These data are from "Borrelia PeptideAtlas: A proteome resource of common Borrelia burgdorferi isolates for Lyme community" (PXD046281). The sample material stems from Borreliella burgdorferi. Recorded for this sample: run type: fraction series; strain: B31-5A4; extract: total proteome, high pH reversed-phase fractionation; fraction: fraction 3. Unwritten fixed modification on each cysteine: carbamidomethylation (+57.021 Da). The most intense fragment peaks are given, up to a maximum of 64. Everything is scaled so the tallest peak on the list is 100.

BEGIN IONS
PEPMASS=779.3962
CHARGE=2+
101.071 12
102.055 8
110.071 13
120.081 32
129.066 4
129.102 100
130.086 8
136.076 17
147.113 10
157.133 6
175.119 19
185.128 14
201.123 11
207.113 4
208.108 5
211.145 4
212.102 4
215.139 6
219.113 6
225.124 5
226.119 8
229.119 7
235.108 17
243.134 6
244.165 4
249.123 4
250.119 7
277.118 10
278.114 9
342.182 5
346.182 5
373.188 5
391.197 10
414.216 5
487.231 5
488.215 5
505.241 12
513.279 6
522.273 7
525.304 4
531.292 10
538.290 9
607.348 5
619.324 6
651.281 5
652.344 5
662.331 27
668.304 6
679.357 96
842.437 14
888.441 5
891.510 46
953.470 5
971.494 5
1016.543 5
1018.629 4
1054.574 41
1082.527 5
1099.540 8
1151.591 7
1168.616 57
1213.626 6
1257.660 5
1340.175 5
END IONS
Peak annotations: no ion series assigned
Suggested sequence: unassigned